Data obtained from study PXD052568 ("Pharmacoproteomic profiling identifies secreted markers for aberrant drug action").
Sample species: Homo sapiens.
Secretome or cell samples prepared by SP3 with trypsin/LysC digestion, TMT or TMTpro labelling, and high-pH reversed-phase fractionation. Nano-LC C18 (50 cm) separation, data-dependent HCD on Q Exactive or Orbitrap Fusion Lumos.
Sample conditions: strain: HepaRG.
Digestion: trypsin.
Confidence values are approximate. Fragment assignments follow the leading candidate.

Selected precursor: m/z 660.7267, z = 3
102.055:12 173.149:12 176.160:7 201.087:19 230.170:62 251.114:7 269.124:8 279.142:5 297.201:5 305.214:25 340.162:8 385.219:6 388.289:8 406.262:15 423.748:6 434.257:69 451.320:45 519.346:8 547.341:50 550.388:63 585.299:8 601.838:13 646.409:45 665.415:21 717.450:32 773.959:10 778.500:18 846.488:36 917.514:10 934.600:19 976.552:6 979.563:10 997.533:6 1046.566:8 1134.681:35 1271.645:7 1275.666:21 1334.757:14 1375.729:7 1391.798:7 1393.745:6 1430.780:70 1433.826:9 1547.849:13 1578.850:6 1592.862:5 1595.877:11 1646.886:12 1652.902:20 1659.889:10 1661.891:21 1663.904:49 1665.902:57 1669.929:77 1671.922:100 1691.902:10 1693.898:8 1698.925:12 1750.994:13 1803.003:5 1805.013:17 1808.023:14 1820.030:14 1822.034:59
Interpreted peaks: b10+ at 1430.780, b1+ at 434.257, y2+ at 550.388, b2+ at 547.341, b3+ at 646.409, y1+ at 451.320, b5+ at 846.488, y7+ at 1134.681, b4+ at 717.450, whole tag at 305.214, y3+ at 665.415, y5+ at 934.600, internal AE at 201.087, y4+ at 778.500, a1+ at 406.262, y9+ at 1334.757, b8++ at 601.838, E immonium at 102.055, y11++ at 773.959, y10+ at 1433.826, b7+ at 1046.566, a2+ at 519.346, internal RLD at 385.219
Putative peptide: [TMTpro]-EIVAEAERLDVK[TMTpro] (99%)
Mods: a TMTpro tag on the N-terminus and a TMTpro tag on K12
Matched intensity: 46%
Cleavages seen: 10 of 11
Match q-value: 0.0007
Protein: Eukaryotic translation initiation factor 5 (EIF5, P55010)
Location: 262-273
Neutral mass: 1979.158 Da